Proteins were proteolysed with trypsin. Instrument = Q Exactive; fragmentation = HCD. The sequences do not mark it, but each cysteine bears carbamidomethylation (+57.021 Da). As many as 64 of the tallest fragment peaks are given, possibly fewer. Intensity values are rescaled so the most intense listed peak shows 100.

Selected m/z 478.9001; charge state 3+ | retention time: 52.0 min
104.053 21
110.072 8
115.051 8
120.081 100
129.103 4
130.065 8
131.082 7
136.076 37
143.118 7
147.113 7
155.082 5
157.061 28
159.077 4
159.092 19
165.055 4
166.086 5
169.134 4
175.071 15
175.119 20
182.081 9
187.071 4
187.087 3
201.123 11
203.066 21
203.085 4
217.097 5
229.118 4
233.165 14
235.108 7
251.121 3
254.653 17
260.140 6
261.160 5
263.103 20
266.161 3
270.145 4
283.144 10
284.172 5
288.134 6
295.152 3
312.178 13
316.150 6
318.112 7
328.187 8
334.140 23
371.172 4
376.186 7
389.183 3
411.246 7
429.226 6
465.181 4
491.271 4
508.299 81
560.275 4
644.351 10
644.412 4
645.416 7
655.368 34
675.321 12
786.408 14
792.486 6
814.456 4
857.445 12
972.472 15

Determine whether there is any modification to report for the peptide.
No modifications to list.

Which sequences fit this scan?
SDIFDAMFPVHR
Chance of being right: 0.99
Competing matches: -

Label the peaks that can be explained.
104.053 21 imm M
110.072 8 imm H
115.051 8 ?
120.081 100 imm F
129.103 4 ?
130.065 8 ?
131.082 7 ?
136.076 37 ?
143.118 7 ?
147.113 7 ?
155.082 5 ?
157.061 28 ?
159.077 4 int DA-CO
159.092 19 ?
165.055 4 ?
166.086 5 ?
169.134 4 ?
175.071 15 a2+
175.119 20 y1+
182.081 9 ?
187.071 4 int DA
187.087 3 ?
201.123 11 int DI-CO
203.066 21 b2+
203.085 4 int AM
217.097 5 ?
229.118 4 int DI
233.165 14 int IF-CO
235.108 7 int FD-CO
251.121 3 ?
254.653 17 y4++
260.140 6 ?
261.160 5 int IF
263.103 20 int FD
266.161 3 ?
270.145 4 ?
283.144 10 ?
284.172 5 ?
288.134 6 ?
295.152 3 y2-NH3+
312.178 13 y2+
316.150 6 b3+
318.112 7 int DAM
328.187 8 y5++
334.140 23 int FDA
371.172 4 ?
376.186 7 int DIF
389.183 3 ?
411.246 7 y3+
429.226 6 y7++
465.181 4 int FDAM
491.271 4 y4-NH3+
508.299 81 y4+
560.275 4 y9++
644.351 10 ?
644.412 4 ?
645.416 7 ?
655.368 34 y5+
675.321 12 ?
786.408 14 y6+
792.486 6 ?
814.456 4 ?
857.445 12 y7+
972.472 15 y8+

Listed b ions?
b2 and b3.